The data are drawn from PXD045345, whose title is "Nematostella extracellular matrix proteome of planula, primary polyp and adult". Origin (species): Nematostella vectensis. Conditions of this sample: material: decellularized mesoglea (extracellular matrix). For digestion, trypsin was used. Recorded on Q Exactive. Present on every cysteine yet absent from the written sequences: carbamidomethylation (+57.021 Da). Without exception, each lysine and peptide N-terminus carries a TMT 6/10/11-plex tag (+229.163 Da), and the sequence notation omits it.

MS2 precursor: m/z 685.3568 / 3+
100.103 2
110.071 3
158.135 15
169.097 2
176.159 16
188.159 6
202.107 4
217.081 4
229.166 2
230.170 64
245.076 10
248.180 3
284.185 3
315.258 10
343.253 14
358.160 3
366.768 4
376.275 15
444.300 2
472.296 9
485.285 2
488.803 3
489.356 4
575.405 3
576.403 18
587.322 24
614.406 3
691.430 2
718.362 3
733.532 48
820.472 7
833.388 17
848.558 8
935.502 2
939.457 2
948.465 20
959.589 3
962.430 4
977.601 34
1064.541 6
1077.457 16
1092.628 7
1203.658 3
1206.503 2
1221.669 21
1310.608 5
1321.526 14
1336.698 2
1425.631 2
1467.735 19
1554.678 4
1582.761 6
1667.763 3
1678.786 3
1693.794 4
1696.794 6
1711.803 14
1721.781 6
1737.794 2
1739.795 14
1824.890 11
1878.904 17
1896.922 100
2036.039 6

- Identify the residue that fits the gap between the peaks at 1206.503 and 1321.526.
  The step is 115.023; aspartate (D) has residue mass 115.027 and matches it.

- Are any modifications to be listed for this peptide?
  Nope.

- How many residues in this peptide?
  11 residues in total.

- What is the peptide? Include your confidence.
  IEDMDEDEDKK
Match confidence: 99%

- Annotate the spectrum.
  217.081 int(ED-CO), 230.170 tag ion, 245.076 int(ED), 315.258 a1, 343.253 b1, 376.275 y1, 444.300 a2, 472.296 b2, 587.322 b3, 718.362 b4, 733.532 y2, 833.388 b5, 848.558 y3, 959.589 y4-H2O, 962.430 b6, 977.601 y4, 1077.457 b7, 1092.628 y5, 1203.658 y6-H2O, 1206.503 b8, 1221.669 y6, 1321.526 b9, 1336.698 y7, 1467.735 y8, 1582.761 y9, 1678.786 b10, 1693.794 y10-H2O, 1711.803 y10

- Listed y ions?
  y1, y2, y3, y4, y5, y6, y7, y8, y9 and y10.

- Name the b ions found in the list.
  b1, b2, b3, b4, b5, b6, b7, b8, b9 and b10.

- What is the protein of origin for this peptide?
  Histidine kinase/HSP90-like ATPase domain-containing protein (NEMVEDRAFT_v1g178640, A7RJ66), residues 256 to 266 (other genes whose proteins hold it: 1).